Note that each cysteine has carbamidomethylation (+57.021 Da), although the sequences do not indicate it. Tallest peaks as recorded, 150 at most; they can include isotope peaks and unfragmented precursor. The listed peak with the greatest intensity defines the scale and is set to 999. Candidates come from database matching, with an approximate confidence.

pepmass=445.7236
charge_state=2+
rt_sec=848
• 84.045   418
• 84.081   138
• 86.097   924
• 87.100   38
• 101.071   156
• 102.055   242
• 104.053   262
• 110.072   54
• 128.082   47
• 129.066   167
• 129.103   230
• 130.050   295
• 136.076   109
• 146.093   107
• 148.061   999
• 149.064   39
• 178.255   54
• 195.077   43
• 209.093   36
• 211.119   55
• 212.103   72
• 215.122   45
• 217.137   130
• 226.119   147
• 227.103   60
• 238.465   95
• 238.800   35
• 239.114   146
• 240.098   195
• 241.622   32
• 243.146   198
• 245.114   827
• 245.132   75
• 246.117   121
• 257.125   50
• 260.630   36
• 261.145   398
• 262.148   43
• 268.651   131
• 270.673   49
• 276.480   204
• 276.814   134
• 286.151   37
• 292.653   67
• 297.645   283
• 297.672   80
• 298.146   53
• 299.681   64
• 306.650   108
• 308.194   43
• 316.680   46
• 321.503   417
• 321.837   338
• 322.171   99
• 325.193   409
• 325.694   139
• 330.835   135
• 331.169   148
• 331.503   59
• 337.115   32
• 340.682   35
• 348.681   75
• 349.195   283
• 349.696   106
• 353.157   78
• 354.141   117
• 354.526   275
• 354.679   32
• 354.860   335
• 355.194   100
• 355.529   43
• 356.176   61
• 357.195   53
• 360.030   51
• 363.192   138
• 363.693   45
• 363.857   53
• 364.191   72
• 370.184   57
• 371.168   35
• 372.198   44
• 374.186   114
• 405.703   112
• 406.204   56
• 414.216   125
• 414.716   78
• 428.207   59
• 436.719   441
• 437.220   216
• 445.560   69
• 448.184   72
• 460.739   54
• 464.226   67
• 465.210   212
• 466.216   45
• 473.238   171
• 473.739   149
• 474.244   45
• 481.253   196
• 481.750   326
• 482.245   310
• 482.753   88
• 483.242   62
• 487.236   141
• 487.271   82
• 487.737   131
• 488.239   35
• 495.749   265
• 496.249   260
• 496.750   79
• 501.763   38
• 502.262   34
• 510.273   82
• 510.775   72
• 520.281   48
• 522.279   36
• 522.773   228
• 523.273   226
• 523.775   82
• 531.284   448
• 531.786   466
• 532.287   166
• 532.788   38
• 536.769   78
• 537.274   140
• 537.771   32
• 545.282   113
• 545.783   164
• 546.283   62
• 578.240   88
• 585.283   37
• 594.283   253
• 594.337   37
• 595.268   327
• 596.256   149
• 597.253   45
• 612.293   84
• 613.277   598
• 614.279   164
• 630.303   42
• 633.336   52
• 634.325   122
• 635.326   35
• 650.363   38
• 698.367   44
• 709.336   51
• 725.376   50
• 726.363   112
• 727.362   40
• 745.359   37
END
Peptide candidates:
* QQNKMLE: 0.99
Modified residues: none
Elemental formula: C36H63N11O13S
Monoisotopic mass: 889.4328 Da
Share of listed intensity explained: 34%
Backbone bonds with an ion: 4 of 6
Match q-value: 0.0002
Source protein: Keratin, type II cytoskeletal 8 (KRT8, P05787)
Position in protein: 114-120
Precursor neutral mass: 889.433 Da
Order taken from the database: K4-M5
Peaks accounted for: 148.061 is y1 +E | 261.145 is y2 +L | 520.281 is y4 +KM | 634.325 is y5 +N | 257.125 is b2 +QQ | 371.168 is b3 +N | 630.303 is b5 +KM | 372.198 is b6 2+ +L | 130.050 is y1-H2O | 745.359 is y6-NH3 | 239.114 is b2-H2O | 240.098 is b2-NH3 | 353.157 is b3-H2O | 354.141 is b3-NH3 | 481.253 is b4-H2O | 241.622 is b4-NH3 2+ | 612.293 is b5-H2O | 613.277 is b5-NH3 | 306.650 is b5-H2O 2+ | 725.376 is b6-H2O | 726.363 is b6-NH3 | 363.192 is b6-H2O 2+ | 101.071 is a1 | 436.719 is precursor-H2O 2+ | 374.186 is int NKM | 487.271 is int NKML | 84.045 is Imm-E-H2O | 84.081 is Imm-K-NH3 | 86.097 is Imm-L/I | 102.055 is Imm-E | 104.053 is Imm-M | 87.100 is Imm-L/I M+1 | 149.064 is y1 M+1 | 262.148 is y2 M+1 | 363.693 is b6-H2O 2+ M+1 | 437.220 is precursor-H2O 2+ M+1 | 614.279 is b5-NH3 M+1 | 635.326 is y5 M+1 | 727.362 is b6-NH3 M+1

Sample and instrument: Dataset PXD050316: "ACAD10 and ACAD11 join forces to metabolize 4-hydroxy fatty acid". The sample comes from Homo sapiens. The study examines how ACAD10 and ACAD11 metabolize 4-hydroxy fatty acids and how ACAD10 is internally cleaved during maturation. This dataset contains proteomic analysis of HA-tagged ACAD10 pulled down from HepG2 cells, used to map the internal cleavage site of ACAD10 by searching with trypsin or GluC (semi-specific) digestion settings. Conditions of this sample: material: cell lysate affinity pull-down; extract: anti-HA pull-down. Proteolytic enzyme: Glu-C. Run on Orbitrap Fusion Lumos, fragmented with HCD.